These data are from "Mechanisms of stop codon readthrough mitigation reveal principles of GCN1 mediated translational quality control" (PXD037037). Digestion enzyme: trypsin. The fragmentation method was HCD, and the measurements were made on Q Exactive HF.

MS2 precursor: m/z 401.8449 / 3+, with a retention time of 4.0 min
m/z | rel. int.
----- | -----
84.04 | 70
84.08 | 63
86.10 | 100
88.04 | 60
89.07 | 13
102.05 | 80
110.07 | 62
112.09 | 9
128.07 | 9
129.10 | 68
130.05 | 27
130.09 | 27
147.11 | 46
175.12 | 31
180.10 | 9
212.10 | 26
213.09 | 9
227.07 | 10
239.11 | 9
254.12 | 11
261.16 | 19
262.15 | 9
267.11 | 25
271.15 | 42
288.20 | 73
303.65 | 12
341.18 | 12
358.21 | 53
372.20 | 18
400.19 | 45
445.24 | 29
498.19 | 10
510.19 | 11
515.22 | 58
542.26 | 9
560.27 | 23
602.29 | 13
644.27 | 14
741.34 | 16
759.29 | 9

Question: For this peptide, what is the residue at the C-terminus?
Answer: Residue: lysine (K).

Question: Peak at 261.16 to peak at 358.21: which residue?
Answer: Here the gap is 97.05, a match for proline (P) with its residue mass of 97.05.

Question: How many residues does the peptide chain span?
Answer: 10 residues.

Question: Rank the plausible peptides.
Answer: RNEDEDSPNK
Est. probability: 99%
Competing matches: none in contention

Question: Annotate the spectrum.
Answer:
* 84.04 = Imm-E-H2O
* 84.08 = Imm-K-NH3
* 88.04 = Imm-D
* 102.05 = Imm-E
* 112.09 = Imm-R-NH3
* 129.10 = y1-H2O
* 130.09 = y1-NH3
* 147.11 = y1
* 254.12 = b2-NH3
* 261.16 = y2
* 271.15 = b2
* 341.18 = y3-NH3
* 358.21 = y3
* 372.20 = a3
* 400.19 = b3
* 445.24 = y4
* 498.19 = b4-NH3
* 515.22 = b4
* 542.26 = y5-H2O
* 560.27 = y5
* 644.27 = b5
* 759.29 = b6

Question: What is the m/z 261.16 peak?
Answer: At m/z 261.16 the ion is y2, which denotes the last 2 residues (NK), charge 1+.

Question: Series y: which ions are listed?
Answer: y1, y2, y3, y4 and y5.

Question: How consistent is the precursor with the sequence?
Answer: With a calculated m/z of 401.8461, the error comes to -2.9 ppm.